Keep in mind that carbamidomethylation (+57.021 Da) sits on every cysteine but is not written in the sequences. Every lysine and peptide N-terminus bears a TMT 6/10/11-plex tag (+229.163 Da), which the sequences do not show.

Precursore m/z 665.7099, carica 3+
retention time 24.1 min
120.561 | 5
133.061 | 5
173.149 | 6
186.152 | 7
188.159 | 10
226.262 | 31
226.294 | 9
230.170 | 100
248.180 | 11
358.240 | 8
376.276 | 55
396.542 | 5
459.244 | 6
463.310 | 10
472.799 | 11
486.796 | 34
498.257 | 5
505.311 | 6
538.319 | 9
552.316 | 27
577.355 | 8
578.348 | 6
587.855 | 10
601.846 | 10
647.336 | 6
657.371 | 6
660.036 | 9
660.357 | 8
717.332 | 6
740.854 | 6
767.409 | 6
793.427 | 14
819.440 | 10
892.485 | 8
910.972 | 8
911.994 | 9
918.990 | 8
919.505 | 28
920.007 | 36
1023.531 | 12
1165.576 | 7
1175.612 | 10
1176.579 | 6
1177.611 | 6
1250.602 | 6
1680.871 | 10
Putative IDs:
  QKQEMVESNSK (prob. 0.99)
Formula: C76[13C]12H150N19[15N]3O27S | Calculated monoisotopic mass: 1994.1075 Da | Precursor mass error: +0.2 ppm | Cleavages seen: 8 of 10 | Protein match: Interleukin-17 receptor A (IL17RA, Q96F46) | Observed mass: 1994.108 Da | Order not fixed by the main ion series: Q3-E4, E7-S8
Matched peaks:
mz,ion
230.17,intact tag
358.24,b2^2
376.28,y1
463.31,y2
486.80,b4^2
552.32,b5^2
577.36,y3
601.85,b6^2
657.37,b7-H2O^2
660.04,prec-NH3^3
793.43,y5
819.44,y10^2
892.49,y6
1023.53,y7

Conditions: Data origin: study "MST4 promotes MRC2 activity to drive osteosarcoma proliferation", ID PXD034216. The origin of the sample is Homo sapiens. Experimental condition: strain: SaOS-2; material: osteosarcoma cells; tmt mix: MST4 overexpression and empty vector control, three replicates each. Digest: trypsin. Spectra were recorded on Orbitrap Fusion using HCD fragmentation.